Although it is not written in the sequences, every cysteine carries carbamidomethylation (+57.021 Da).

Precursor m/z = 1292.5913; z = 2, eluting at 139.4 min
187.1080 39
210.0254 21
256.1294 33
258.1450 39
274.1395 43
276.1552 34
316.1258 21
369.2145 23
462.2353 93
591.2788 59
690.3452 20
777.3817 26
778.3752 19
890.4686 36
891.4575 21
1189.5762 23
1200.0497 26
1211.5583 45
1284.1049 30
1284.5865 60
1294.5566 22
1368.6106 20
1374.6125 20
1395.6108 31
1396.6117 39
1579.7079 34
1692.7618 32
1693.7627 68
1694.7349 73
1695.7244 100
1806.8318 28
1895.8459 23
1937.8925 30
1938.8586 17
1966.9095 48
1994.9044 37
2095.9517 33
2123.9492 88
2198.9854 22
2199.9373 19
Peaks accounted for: none made
Call: unassigned

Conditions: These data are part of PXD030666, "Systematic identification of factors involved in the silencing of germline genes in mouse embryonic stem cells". Sample species: Mus musculus. Experimental condition: material: embryonic stem cells; genotype: Usp7 knockout; treatment: anti-USP7 immunoprecipitation; extract: USP7 immunoprecipitate. Digestion of the proteins employed trypsin. Spectra from Q Exactive Plus.